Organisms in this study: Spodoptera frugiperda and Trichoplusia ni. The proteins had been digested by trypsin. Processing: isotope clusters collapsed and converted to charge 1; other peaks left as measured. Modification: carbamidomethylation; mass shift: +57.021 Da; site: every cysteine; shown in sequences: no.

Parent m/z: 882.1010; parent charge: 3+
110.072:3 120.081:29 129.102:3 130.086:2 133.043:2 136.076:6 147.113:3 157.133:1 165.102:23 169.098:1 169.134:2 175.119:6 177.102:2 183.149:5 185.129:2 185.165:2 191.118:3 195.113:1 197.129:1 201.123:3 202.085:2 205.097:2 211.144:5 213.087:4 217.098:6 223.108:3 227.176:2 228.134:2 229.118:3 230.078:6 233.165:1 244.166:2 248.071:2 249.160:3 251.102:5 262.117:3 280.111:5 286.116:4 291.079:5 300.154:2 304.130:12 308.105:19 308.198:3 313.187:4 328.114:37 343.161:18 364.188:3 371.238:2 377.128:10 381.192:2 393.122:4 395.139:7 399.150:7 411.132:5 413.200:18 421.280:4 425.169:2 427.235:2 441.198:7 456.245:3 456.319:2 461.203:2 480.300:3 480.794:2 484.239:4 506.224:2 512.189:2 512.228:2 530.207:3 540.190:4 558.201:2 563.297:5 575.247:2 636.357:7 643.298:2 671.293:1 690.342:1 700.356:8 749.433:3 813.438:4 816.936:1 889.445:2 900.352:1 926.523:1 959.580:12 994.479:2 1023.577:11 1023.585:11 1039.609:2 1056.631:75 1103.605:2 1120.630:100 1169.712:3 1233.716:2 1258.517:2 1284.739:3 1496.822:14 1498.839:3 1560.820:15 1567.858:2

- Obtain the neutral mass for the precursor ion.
  Subtract 1.00728 from the m/z and multiply the result by 3: 2643.281 Da.

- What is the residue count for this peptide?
  It contains 22 residues.

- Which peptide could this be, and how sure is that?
  1) FCSYINDLAPDDIPPLIHQM(ox)LR (near certain, 99%)

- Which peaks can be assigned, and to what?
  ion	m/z
y1	175.119
y4	563.297
y5	700.356
y6	813.438
y7	926.523
y8	1023.577
y9	1120.630
y10	1233.716
y13	1560.820
b2	308.105
b3	395.139
b4	558.201
b5	671.293
b7	900.352
y3-CH4SO	371.238
y5-CH4SO	636.357
y8-CH4SO	959.580
y9-CH4SO	1056.631
y9-NH3	1103.605
y10-CH4SO	1169.712
y11-CH4SO	1284.739
y13-CH4SO	1496.822
y14-CH4SO	1567.858
b3-H2O	377.128
b4-H2O	540.190
a2	280.111
a4	530.207
DLA internal	300.154
IPP internal	308.198
PDD internal	328.114
IND internal	343.161
SYI internal	364.188
CSY-H2O internal	393.122
APDD internal	399.150
CSY internal	411.132
IPPL internal	421.280
PDDI internal	441.198
INDL internal	456.245
YIND internal	506.224
Imm-H	110.072
Imm-F	120.081
Imm-C(cam)	133.043
Imm-Y	136.076

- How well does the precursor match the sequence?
  Calc. m/z 882.1015, error -0.5 ppm.